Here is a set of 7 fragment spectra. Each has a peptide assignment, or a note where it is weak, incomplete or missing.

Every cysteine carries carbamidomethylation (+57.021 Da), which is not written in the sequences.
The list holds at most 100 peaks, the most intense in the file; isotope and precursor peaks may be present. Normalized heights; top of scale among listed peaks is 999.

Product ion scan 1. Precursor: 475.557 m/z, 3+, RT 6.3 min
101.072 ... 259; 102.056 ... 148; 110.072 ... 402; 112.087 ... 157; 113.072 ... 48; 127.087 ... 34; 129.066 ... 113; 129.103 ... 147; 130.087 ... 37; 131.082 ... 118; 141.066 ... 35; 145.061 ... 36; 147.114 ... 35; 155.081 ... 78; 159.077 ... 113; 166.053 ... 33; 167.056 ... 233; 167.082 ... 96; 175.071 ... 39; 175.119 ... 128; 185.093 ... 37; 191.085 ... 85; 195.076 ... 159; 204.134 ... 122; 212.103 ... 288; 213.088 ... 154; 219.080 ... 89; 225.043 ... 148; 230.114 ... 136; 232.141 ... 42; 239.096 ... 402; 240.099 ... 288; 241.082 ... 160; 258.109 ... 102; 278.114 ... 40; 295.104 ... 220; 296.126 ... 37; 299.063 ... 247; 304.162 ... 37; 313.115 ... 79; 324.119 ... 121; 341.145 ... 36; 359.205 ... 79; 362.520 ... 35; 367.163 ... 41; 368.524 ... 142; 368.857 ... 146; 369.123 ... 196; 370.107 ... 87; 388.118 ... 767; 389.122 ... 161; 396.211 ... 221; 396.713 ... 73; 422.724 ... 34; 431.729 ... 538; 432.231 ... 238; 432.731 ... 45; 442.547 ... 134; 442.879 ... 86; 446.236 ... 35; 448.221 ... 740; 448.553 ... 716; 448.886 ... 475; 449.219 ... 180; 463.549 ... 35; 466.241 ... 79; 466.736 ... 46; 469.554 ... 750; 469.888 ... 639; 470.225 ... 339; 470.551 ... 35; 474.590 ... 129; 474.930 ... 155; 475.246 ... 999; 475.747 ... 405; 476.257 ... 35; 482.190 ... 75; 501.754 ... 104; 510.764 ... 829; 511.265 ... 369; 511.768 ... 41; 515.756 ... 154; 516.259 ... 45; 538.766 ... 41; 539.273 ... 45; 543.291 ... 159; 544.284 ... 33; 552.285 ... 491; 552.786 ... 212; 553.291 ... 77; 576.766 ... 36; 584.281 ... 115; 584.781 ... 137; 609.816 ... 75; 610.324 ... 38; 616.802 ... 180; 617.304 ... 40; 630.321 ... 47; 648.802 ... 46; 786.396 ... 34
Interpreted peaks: y1 (175.119); y2 (232.141); y7^2 (396.211); y8^2 (431.729); y10^2 (510.764); y11^2 (584.281); y12^2 (648.802); b2 (258.109); y8-H2O^2 (422.724); y9-H2O^2 (466.241); y9-NH3^2 (466.736); y10-H2O^2 (501.754); y11-CH4SO^2 (552.285); y12-CH4SO^2 (616.802); b2-NH3 (241.082); b3-CH4SO (341.145); b3-NH3 (388.118); a1 (101.072); a2 (230.114); precursor-H2O^3 (469.554); E immonium (102.056); R-NH3 immonium (112.087); b3-NH3+i (389.122); y7^2+i (396.713); y8^2+i (432.231); y8^2+2i (432.731); precursor-H2O^3+i (469.888); precursor-H2O^3+2i (470.225); y10^2+i (511.265); y10^2+2i (511.768); y11-CH4SO^2+i (552.786); y11-CH4SO^2+2i (553.291); y11^2+i (584.781); y12-CH4SO^2+i (617.304)
Assignment: QEM[Oxidation]ASASSSQR[Methyl]GR - very likely, 85%

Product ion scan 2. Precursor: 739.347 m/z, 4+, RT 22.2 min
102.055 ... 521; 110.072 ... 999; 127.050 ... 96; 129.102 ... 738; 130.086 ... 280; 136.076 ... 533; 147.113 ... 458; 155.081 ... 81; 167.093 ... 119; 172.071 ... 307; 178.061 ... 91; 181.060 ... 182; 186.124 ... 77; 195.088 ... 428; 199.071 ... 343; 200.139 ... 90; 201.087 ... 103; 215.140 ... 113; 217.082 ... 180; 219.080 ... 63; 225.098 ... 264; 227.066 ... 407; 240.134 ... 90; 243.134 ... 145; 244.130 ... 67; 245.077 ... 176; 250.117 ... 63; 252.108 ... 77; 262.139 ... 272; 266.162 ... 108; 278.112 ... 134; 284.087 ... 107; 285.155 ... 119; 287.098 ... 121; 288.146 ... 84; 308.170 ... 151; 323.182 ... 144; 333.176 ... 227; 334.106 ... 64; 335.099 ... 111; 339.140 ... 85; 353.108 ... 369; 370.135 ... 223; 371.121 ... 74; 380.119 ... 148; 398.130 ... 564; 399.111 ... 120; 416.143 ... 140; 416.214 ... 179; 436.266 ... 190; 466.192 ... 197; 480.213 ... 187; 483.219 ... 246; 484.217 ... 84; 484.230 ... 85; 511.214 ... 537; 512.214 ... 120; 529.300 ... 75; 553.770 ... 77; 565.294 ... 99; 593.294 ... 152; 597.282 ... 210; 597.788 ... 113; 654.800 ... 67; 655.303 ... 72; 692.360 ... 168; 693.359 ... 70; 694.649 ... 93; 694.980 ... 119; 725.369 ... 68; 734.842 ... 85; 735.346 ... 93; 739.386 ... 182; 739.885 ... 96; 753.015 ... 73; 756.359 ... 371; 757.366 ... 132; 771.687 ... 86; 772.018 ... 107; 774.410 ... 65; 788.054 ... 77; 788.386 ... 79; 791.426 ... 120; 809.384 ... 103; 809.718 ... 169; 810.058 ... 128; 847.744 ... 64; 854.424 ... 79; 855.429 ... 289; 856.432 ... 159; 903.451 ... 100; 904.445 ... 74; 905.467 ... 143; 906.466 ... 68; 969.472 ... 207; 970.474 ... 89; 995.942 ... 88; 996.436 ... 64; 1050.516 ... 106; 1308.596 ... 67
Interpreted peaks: y1 (147.113); y2 (262.139); y3 (333.176); y3^2 (167.093); y4 (480.213); y5 (593.294); y6 (756.359); y7 (855.429); y8 (969.472); y9^2 (553.770); y10^2 (597.282); y11 (1308.596); y11^2 (654.800); y16^2 (995.942); y19^3 (771.687); y20^3 (809.384); b2 (245.077); b4 (416.143); y1-H2O (129.102); y1-NH3 (130.086); y2-H2O (244.130); y4-CH4SO (416.214); y5-CH4SO (529.300); y5-H2O^2 (288.146); y6-CH4SO (692.360); y7-CH4SO (791.426); y8-CH4SO (905.467); b2-H2O (227.066); b3-H2O (284.087); b4-H2O (398.130); b4-NH3 (399.111); b5-H2O (511.214); a1 (102.055); a2 (217.082); precursor-H2O^4 (734.842); internal-GN (172.071); internal-GH (195.088); internal-LE-CO (215.140); internal-M[Oxidation]A (219.080); internal-SH (225.098); internal-LE (243.134); internal-YN-CO (250.117); internal-HN (252.108); internal-HK (266.162); internal-YN (278.112); internal-GNI (285.155); internal-DGN (287.098); internal-LGH (308.170); internal-GHK (323.182); internal-M[Oxidation]AD (334.106); internal-SHN (339.140); internal-LGHK (436.266); H immonium (110.072); Y immonium (136.076); b5-H2O+i (512.214); y10^2+i (597.788); y11^2+i (655.303); y6-CH4SO+i (693.359); y6+i (757.366); y19^3+i (772.018); y20^3+i (809.718); y20^3+2i (810.058); y7+i (856.432); y8-CH4SO+i (906.466); y8+i (970.474); y16^2+i (996.436)
Assignment: EDGNILGHKLEYNYN[Deamidated]SHNVYIM[Oxidation]ADK - very likely, 95%

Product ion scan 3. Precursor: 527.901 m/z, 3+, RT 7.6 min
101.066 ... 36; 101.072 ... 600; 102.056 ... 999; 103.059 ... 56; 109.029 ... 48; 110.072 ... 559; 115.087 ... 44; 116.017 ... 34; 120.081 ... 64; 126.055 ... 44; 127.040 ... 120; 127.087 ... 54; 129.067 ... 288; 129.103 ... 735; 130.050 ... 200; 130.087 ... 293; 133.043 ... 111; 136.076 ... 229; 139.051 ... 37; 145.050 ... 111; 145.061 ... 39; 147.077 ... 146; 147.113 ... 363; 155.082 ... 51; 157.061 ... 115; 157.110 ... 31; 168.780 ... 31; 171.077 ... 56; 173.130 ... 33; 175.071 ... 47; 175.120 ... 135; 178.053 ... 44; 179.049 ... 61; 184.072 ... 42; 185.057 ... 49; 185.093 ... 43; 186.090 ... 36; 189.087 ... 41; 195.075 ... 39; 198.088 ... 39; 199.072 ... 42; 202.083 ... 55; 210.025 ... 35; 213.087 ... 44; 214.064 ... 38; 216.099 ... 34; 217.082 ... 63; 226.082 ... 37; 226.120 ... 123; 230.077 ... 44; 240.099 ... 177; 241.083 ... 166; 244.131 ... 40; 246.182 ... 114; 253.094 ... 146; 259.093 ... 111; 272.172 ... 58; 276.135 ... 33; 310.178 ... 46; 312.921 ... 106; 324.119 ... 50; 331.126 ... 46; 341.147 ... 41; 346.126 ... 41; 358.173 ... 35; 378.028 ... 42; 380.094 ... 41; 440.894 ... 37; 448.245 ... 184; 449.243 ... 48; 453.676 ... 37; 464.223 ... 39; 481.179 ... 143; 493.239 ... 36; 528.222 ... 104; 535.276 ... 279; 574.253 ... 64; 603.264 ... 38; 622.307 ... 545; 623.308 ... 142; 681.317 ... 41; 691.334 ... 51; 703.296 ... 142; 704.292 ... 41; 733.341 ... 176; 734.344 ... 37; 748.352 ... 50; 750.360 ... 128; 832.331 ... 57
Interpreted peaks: y1 (147.113); y2 (246.182); y4 (448.245); y5 (535.276); y6 (622.307); y7 (750.360); b2 (230.077); b3 (358.173); b5 (574.253); b6 (703.296); b7 (832.331); y1-H2O (129.103); y1-NH3 (130.087); y7-NH3 (733.341); b3-NH3 (341.147); b3-NH3^2 (171.077); a2 (202.083); internal-SEE (346.126); Q immonium (101.072); E immonium (102.056); E immonium+i (103.059); y6+i (623.308); y7-NH3+i (734.344)
Assignment: NDKSEEEQSSS[Formyl]SVK - toss-up, 45%; else NDKSEEEQSSSS[Formyl]VK - toss-up, 45%

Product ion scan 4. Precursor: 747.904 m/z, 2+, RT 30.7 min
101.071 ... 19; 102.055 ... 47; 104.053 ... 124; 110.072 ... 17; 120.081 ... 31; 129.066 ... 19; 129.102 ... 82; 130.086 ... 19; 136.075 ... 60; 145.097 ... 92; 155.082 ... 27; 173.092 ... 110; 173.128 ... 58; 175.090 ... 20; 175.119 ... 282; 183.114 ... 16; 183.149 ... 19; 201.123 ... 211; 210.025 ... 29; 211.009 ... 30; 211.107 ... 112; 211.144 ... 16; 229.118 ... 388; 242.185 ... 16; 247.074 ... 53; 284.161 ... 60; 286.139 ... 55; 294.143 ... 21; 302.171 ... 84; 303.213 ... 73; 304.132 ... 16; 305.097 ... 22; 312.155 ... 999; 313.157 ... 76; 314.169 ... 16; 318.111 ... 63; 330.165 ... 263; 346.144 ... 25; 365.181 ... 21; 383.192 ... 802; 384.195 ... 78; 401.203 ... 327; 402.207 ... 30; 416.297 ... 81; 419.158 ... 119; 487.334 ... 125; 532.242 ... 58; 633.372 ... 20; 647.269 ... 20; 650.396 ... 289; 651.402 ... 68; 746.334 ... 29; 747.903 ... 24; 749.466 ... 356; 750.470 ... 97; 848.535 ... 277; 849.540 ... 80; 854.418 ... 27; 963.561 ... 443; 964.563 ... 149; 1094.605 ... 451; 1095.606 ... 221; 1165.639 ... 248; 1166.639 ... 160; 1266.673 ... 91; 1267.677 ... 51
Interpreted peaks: y1 (175.119); y2 (303.213); y3 (416.297); y4 (487.334); y5 (650.396); y7 (848.535); y8 (963.561); y9 (1094.605); y10 (1165.639); b2 (229.118); b3 (330.165); b4 (401.203); b5 (532.242); b6 (647.269); y5-NH3 (633.372); b2-H2O (211.107); b3-H2O (312.155); b4-H2O (383.192); a1 (102.055); a2 (201.123); a3 (302.171); precursor^2 (747.903); internal-TA-CO (145.097); internal-TA-H2O (155.082); internal-TA (173.092); internal-LK (242.185); internal-MD (247.074); internal-TAM (304.132); internal-DVV (314.169); internal-AMD (318.111); internal-MDV (346.144); internal-TAMD (419.158); M immonium (104.053); Y immonium (136.075); b3-H2O+i (313.157); b4-H2O+i (384.195); b4+i (402.207); y5+i (651.402); y7+i (849.540); y8+i (964.563); y9+i (1095.606); y10+i (1166.639)
Assignment: [Formyl]-TVTAMDVVYALKR - very likely, 85%

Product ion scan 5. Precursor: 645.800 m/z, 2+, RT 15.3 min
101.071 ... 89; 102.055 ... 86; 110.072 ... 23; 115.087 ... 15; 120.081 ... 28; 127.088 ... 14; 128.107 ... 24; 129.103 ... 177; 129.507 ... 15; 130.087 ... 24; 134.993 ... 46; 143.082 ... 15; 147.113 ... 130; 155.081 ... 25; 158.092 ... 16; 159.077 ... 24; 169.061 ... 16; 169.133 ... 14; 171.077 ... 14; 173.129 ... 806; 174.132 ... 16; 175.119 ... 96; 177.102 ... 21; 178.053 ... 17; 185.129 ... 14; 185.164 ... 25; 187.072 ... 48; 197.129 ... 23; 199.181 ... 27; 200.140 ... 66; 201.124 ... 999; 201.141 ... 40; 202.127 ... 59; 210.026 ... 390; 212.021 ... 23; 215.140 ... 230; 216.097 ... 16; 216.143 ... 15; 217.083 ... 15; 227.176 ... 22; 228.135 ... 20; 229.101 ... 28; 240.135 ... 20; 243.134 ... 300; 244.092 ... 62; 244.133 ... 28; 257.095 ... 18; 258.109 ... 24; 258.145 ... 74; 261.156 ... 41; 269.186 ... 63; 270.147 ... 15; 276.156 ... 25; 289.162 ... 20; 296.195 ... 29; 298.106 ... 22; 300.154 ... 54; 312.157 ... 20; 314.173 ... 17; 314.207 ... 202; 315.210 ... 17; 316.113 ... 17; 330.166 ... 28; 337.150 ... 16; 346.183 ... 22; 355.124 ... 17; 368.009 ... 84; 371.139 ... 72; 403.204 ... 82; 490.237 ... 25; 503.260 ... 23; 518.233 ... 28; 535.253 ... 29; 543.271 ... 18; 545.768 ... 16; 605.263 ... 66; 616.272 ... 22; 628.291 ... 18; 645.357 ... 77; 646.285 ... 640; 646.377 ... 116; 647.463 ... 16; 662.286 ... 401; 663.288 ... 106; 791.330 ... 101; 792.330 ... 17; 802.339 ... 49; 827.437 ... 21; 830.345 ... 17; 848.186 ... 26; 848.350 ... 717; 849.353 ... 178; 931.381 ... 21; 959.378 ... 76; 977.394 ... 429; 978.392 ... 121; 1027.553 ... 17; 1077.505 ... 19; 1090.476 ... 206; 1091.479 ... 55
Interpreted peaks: y1 (175.119); y3 (289.162); y4 (346.183); y5 (403.204); y6 (490.237); y7 (605.263); y8 (662.286); y9 (791.330); y10 (848.350); y11 (977.394); y12 (1090.476); b2 (201.124); b3 (314.207); y1-NH3 (158.092); y10-H2O (830.345); y11-H2O (959.378); b3-H2O (296.195); a2 (173.129); internal-EG-CO (159.077); internal-EG-H2O (169.061); internal-EG (187.072); internal-LL-CO (199.181); internal-LE-CO (215.140); internal-LL (227.176); internal-LE (243.134); internal-GEG (244.092); internal-EGE-H2O (298.106); internal-LEG (300.154); internal-EGE (316.113); E immonium (102.055); a2+i (174.132); b2+i (202.127); internal-LE-CO+i (216.143); b3+i (315.210); y8+i (663.288); y9+i (792.330); y10+i (849.353); y11+i (978.392); y12+i (1091.479)
Assignment: SLLEGEGS[Formyl]SGGGGR - toss-up, 45%; else SLLEGEGSS[Formyl]GGGGR - toss-up, 45%

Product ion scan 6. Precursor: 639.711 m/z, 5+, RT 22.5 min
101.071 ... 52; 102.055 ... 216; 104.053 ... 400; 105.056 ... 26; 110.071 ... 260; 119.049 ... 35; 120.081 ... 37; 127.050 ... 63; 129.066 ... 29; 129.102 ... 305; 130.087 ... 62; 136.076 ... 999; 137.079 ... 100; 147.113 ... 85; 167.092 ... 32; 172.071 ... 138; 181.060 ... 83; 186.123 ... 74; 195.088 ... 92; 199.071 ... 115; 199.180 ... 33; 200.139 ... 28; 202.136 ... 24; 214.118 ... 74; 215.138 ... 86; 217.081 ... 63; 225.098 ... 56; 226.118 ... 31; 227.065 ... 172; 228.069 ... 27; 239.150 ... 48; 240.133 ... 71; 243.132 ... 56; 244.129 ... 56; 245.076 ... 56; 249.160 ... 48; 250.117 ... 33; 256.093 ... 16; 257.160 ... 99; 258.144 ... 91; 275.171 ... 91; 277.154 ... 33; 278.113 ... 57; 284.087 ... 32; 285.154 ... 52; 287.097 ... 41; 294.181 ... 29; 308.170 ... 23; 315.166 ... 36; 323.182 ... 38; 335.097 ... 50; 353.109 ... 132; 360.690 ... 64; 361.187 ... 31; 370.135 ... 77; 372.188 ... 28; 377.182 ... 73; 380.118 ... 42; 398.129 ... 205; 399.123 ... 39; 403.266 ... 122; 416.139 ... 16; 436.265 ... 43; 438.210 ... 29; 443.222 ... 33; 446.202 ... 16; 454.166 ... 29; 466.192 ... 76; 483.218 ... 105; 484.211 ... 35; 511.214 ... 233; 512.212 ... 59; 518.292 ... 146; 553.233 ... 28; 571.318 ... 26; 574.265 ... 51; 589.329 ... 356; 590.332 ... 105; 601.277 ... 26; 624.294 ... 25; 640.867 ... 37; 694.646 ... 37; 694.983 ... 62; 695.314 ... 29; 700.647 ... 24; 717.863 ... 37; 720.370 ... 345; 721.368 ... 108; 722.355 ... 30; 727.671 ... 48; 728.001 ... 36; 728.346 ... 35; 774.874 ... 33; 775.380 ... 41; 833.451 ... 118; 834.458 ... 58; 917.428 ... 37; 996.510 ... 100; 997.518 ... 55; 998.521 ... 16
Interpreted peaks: y1 (147.113); y2 (275.171); y3 (403.266); y3^2 (202.136); y4 (518.292); y5 (589.329); y6 (720.370); y6^2 (360.690); y7 (833.451); y8 (996.510); y13^2 (774.874); b2 (245.076); b4 (416.139); b18^3 (700.647); y1-H2O (129.102); y1-NH3 (130.087); y2-H2O (257.160); y2-NH3 (258.144); y5-H2O (571.318); b2-H2O (227.065); b3-H2O (284.087); b4-H2O (398.129); b5-H2O (511.214); b6-H2O (624.294); a1 (102.055); a2 (217.081); internal-GH-CO (167.092); internal-GN (172.071); internal-NV-CO (186.123); internal-GH (195.088); internal-NV (214.118); internal-LE-CO (215.138); internal-SH (225.098); internal-LE (243.132); internal-DK (244.129); internal-YI-CO (249.160); internal-YN-CO (250.117); internal-YI (277.154); internal-YN (278.113); internal-GNI (285.154); internal-DGN (287.097); internal-LGH (308.170); internal-ADK (315.166); internal-GHK (323.182); internal-DKQ (372.188); internal-NVY (377.182); internal-LGHK (436.265); internal-SHNV (438.210); internal-ADKQ (443.222); internal-MADK (446.202); internal-N[Deamidated]SHN (454.166); Q immonium (101.071); M immonium (104.053); H immonium (110.071); Y immonium (136.076); M immonium+i (105.056); Y immonium+i (137.079); b2-H2O+i (228.069); y5+i (590.332); y6+i (721.368); y13^2+i (775.380); y7+i (834.458); y8+i (997.518); y8+2i (998.521)
Assignment: EDGNILGHKLEYNYN[Deamidated]SHNVYIMADKQK - likely, 65%; else EDGNILGHKLEYNYNSHN[Deamidated]VYIMADKQK - long shot, 30%

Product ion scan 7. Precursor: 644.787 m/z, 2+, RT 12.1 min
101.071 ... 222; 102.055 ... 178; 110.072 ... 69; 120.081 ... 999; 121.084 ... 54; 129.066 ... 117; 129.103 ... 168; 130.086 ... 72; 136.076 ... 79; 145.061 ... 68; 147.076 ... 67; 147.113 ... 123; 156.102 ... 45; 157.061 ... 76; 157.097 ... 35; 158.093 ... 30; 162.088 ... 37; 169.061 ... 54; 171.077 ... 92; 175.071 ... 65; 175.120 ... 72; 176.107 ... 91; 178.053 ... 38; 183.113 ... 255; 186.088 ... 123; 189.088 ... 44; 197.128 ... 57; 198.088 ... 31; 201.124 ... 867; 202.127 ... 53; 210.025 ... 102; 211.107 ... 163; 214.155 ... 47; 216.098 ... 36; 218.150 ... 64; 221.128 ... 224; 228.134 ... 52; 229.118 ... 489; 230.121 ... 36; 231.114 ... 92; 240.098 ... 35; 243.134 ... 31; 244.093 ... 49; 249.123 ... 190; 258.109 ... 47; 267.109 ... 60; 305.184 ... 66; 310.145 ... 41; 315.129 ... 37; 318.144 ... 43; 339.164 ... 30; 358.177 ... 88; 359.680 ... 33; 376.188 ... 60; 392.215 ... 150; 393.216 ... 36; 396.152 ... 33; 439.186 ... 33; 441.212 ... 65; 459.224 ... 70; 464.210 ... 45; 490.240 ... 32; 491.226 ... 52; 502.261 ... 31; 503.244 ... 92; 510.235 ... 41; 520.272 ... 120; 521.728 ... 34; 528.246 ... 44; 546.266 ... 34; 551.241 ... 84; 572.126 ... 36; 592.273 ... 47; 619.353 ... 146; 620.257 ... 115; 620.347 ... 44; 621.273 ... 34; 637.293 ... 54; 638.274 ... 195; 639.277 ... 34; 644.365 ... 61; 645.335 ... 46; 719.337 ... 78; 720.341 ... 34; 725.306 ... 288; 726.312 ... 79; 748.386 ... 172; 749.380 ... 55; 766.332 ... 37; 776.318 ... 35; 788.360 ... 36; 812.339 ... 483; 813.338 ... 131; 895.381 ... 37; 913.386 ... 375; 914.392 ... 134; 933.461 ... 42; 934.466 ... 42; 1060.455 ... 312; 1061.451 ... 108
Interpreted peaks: y1 (175.120); y4 (464.210); y5 (551.241); y6 (638.274); y7 (725.306); y8 (812.339); y9 (913.386); y10 (1060.455); b2 (229.118); b3 (376.188); y1-NH3 (158.093); y6-H2O (620.257); y9-H2O (895.381); y10-H2O^2 (521.728); b2-H2O (211.107); b3-H2O (358.177); b4-H2O (459.224); a1 (102.055); a2 (201.124); internal-SS-CO (147.076); internal-SS-H2O (157.061); internal-TS-H2O (171.077); internal-SS (175.071); internal-TS (189.088); internal-FT-CO (221.128); internal-FT-H2O (231.114); internal-FT (249.123); F immonium (120.081); F immonium+i (121.084); a2+i (202.127); b2+i (230.121); y6+i (639.277); y7+i (726.312); y8+i (813.338); y9+i (914.392); y10+i (1061.451)
Assignment: EVFTSSSSSS[Formyl]SR - long shot, 30%; else EVFTSSSSSSS[Formyl]R - long shot, 30%; else EVFTSSSSS[Formyl]SSR - long shot, 30%

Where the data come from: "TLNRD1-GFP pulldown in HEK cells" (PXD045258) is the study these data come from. The sample was taken from Homo sapiens. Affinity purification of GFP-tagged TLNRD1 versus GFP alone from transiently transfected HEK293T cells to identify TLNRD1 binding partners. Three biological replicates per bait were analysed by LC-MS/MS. Sample details: strain: HEK293T; material: cell lysate; genotype: transient expression of GFP; treatment: GFP bait (control); medium: DMEM with 10% fetal bovine serum; extract: GFP-Trap pulldown. The proteins were cleaved with trypsin. MS2 spectra: HCD, acquired on Orbitrap Fusion Lumos.